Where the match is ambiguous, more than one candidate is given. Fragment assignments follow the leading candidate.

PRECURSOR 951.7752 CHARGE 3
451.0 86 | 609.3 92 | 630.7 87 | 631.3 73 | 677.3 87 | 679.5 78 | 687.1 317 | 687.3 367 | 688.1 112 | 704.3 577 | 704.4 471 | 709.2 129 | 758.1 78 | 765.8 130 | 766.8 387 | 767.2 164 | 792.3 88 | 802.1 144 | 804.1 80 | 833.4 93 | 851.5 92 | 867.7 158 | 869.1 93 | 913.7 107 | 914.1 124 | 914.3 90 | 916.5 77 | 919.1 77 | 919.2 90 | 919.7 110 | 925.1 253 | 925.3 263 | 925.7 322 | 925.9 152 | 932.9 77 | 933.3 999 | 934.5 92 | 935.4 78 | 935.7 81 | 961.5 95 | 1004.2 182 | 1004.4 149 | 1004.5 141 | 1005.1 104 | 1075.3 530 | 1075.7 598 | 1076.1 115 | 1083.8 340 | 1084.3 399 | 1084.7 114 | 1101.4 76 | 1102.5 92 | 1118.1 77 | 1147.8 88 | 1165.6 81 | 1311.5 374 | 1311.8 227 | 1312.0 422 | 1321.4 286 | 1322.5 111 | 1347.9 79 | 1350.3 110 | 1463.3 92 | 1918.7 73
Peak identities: 687.3 y7, 802.1 y8, 933.3 y9, 1004.2 y10, 1321.4 y13, 1075.7 y19^2+, 704.3 b3, 1102.5 b5, 609.3 b6^2+, 709.2 b8^2+, 766.8 b9^2+, 925.7 b12^2+, 1084.3 b15^2+, 1147.8 b17^2+, 765.8 b17^3+, 1312.0 b20^2+, 1101.4 y11-H2O, 688.1 y7 isotope, 934.5 y9 isotope, 1322.5 y13 isotope
Candidates:
  [+304.2071]-FHDK[+114.0317]RDAEDAMDAMDGAVLDGR, moderate, 80%
Measured neutral mass: 2852.304 Da

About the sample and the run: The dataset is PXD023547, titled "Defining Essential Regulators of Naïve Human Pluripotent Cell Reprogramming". Organism: Homo sapiens. Enzyme used for proteolysis: trypsin. The spectra come from Orbitrap Fusion Lumos, and fragmentation was by CID. Low-resolution MS/MS; allow 0.5 m/z on fragment masses.